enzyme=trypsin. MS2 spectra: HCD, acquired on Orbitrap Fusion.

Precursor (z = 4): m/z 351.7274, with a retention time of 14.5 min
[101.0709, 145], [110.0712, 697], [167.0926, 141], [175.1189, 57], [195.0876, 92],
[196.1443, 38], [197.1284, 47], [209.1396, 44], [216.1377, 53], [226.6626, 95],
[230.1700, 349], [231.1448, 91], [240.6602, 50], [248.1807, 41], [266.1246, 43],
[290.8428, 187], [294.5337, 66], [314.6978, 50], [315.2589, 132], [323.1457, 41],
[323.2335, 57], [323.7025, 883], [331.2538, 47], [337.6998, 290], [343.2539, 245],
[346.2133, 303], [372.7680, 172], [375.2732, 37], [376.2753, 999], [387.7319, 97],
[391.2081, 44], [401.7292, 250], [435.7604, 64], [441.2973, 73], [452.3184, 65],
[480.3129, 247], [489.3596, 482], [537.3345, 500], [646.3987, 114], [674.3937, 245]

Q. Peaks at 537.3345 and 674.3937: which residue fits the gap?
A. A difference of 137.0592 is observed; it matches histidine (H), residue mass 137.0589.

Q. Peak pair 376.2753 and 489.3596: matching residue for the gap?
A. Observed difference: 113.0843. Matching residue: leucine or isoleucine (L/I). Residue mass: 113.0841.

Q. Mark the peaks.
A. 376.2753 = y(1) +K[TMT6plex], 489.3596 = y(2) +L, 343.2539 = b(1) +[TMT6plex]-L, 480.3129 = b(2) +H, 240.6602 = b(2)^2+, 537.3345 = b(3) +G, 674.3937 = b(4) +H, 337.6998 = b(4)^2+, 401.7292 = b(5)^2+ +Q, 315.2589 = a(1), 452.3184 = a(2), 646.3987 = a(4), 167.0926 = int. HG-CO, 195.0876 = int. HG, 266.1246 = int. HQ, 323.1457 = int. GHQ, 101.0709 = Imm-Q, 110.0712 = Imm-H, 230.1700 = whole tag

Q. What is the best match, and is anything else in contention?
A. [TMT6plex]-LHGHQILK[TMT6plex]
Confidence: high

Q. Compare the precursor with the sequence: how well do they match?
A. Calculated m/z: 351.7276; error: -0.7 ppm.

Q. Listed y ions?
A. y1 and y2.

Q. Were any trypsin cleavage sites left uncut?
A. The peptide contains none.

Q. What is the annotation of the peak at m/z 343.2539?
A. m/z 343.2539 = b(1); the first residue (L), charge 1+.